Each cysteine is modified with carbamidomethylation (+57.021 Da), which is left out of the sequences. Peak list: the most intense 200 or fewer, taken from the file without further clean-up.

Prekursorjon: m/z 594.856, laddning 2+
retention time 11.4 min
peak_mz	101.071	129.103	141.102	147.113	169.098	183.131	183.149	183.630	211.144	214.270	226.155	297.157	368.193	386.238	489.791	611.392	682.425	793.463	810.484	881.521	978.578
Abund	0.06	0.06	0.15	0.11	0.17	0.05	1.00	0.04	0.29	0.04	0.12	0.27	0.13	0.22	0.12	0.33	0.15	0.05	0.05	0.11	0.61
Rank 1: PIPAQAPKPAAK
Conf.: near certain
Molecular formula: C55H93N15O14; Monoisotopic mass: 1187.7026 Da; Share of listed intensity explained: 97%; Cleavages seen: 7 of 11; Order not shown by the fragments: P1-I2, P7-K8, P9-A11
Annotation: a2 at 183.15; y10 at 978.58; y6 at 611.39; b2 at 211.14; int(PAQ) at 297.16; y4 at 386.24; int(PA) at 169.10; int(PA-CO) at 141.10; y7 at 682.43; int(PAQA) at 368.19; y10++ at 489.79; int(PK) at 226.16; y1 at 147.11; y9 at 881.52; imm Q at 101.07; y1-H2O at 129.10; y8 at 810.48; y8-NH3 at 793.46

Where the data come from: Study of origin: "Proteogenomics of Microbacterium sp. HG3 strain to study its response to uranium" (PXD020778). Sample from Microbacterium sp. The sample: strain: HG3. The proteins had been digested by trypsin. Measurements were performed with Q Exactive HF as the instrument.